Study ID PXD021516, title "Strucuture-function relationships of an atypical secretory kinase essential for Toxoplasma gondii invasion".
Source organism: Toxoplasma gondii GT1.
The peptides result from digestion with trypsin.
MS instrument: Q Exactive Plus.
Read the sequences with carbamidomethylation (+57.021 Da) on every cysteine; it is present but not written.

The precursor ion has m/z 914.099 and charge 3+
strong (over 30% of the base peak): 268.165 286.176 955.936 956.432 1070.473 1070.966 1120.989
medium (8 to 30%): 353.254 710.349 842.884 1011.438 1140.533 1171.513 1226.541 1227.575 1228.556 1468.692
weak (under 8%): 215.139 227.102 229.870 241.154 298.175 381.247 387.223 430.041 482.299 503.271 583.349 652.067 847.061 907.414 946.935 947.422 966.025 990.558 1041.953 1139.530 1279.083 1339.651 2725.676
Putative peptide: ALTLTTGGDPESEELSKGDETSSPYR (confidence 99%)
Mods: none
Elemental formula: C114H182N30O48
Calculated mass: 2739.2723 Da
Explained intensity: 79%
Bonds covered: 13 of 25
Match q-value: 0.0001
Measured neutral mass: 2739.275 Da
Stretches of unproven order: A1-T3, G8-D9, S12-E13, L15-S16, G18-E20, T21-R26
What each peak is:
int LT	215.14
int PE	227.10
b3-H2O	268.17
b3	286.18
b4-H2O	381.25
b5-H2O	482.30
b6-H2O	583.35
y6	710.35
y15++	842.88
y16++	907.41
y17-H2O++	946.94
y17-NH3++	947.42
y17++	955.94
y17++ M+1	956.43
y9	1011.44
y19++	1041.95
y20++	1070.47
y20++ M+1	1070.97
y21++	1120.99
y10	1139.53
y22++	1171.51
y12	1339.65
y13	1468.69